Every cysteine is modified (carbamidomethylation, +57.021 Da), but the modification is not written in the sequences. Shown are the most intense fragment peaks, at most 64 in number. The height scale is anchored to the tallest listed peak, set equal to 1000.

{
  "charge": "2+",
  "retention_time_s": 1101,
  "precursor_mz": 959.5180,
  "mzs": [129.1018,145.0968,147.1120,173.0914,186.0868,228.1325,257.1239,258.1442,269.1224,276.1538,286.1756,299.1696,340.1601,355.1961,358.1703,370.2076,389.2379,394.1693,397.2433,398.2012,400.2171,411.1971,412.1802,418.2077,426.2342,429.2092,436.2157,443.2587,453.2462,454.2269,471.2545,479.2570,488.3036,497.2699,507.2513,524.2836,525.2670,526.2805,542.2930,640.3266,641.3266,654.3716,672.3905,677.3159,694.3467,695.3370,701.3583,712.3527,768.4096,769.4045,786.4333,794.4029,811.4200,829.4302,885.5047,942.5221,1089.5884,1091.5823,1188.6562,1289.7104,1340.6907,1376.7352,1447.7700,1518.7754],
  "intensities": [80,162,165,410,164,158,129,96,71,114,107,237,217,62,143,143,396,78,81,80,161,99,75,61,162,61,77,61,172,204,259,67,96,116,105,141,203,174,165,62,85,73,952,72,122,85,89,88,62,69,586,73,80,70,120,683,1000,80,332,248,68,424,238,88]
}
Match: TALNAASTVFGVNPSVLEK (very high, 99%)
Modified residues: none
Formula: C85H140N22O28
Calculated monoisotopic mass: 1917.0207 Da
Bond coverage: 16 of 18
From protein: Myosin-2 heavy chain (mhcA, P08799)
Location: 373-391
Organism: Dictyostelium discoideum
Order not fixed by the main ion series: T1-A2, P14-S15
Ions assigned: y1 147.1120; y2 276.1538; y3 389.2379; y4 488.3036; y6 672.3905; y7 786.4333; y8 885.5047; y9 942.5221; y10 1089.5884; y11 1188.6562; y12 1289.7104; y13 1376.7352; y14 1447.7700; b2 173.0914; b3 286.1756; b4 400.2171; b5 471.2545; b6 542.2930; b9 829.4302; y1-H2O 129.1018; y2-H2O 258.1442; y7-NH3 769.4045; b5-H2O 453.2462; b5-NH3 454.2269; b6-H2O 524.2836; b6-NH3 525.2670; b8-H2O 712.3527; b9-H2O 811.4200; a2 145.0968; a5 443.2587; NA internal 186.0868; LN internal 228.1325; NAA internal 257.1239; ALN internal 299.1696; ALNA internal 370.2076; PSVL internal 397.2433; VNPS internal 398.2012; FGVN internal 418.2077

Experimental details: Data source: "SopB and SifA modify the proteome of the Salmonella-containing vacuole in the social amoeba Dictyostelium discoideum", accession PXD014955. The study's record names Dictyostelium discoideum and Salmonella enterica subsp. enterica serovar Typhimurium str. 14028S. Vacuole-enriched fractions run on NuPAGE 4-12% gel, each lane cut into 10 slices, reduced, alkylated, in-gel trypsin digestion, C18 desalting; nano-LC (EASY-nLC 1000, 15 cm C18, 30 min gradient) on Q Exactive Plus, DDA top-10 HCD. Sample details: fraction: gel slice 2. Cleaved with trypsin. The technique used to fragment the peptides was HCD.